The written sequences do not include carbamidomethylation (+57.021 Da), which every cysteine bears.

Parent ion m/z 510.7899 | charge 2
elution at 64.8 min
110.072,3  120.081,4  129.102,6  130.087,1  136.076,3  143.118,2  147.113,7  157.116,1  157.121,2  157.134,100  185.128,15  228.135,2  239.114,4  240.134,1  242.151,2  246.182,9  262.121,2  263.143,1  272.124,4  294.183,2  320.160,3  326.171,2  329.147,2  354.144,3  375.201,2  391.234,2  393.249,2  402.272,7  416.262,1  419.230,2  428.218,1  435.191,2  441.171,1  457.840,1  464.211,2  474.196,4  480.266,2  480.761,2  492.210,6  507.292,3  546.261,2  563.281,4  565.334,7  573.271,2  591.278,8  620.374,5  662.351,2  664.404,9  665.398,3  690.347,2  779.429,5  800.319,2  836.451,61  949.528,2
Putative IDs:
#1 AIGDVYGVVK (high, 99%)
Mods: none
Elemental formula: C47H77N11O14
Intensity explained: 73%
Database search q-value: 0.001
Protein match: Adenylosuccinate synthetase (RvY_17755-1, A0A1D1W6Y8)
Species: Ramazzottius varieornatus
Precursor neutral mass: 1019.565 Da
Stretches of unproven order: G7-V8
Fragment matches: y1 at 147.11, y2 at 246.18, y4 at 402.27, y5 at 565.33, y6 at 664.40, y7 at 779.43, y8 at 836.45, y9 at 949.53, b2 at 185.13, b3 at 242.15, y1-H2O at 129.10, y1-NH3 at 130.09, a2 at 157.13, int GDV at 272.12, int VYG at 320.16, int VYGV at 419.23, int GDVY at 435.19, immonium Y at 136.08
Looks chimeric with: THDSSTNGLINFVK, charge 3, m/z 511.59; its peaks: b2 at 239.11, b3 at 354.14, y3 at 393.25, b4 at 441.17, y4 at 507.29, y5 at 620.37, b8 at 800.32

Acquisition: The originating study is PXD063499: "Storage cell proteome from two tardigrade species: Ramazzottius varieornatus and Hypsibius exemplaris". Organisms in this study: Ramazzottius varieornatus and Hypsibius exemplaris. Recorded for this sample: material: storage cells; treatment: starved 48 h. Digestion protease: trypsin. The spectra come from Orbitrap Exploris 480, and fragmentation was by HCD.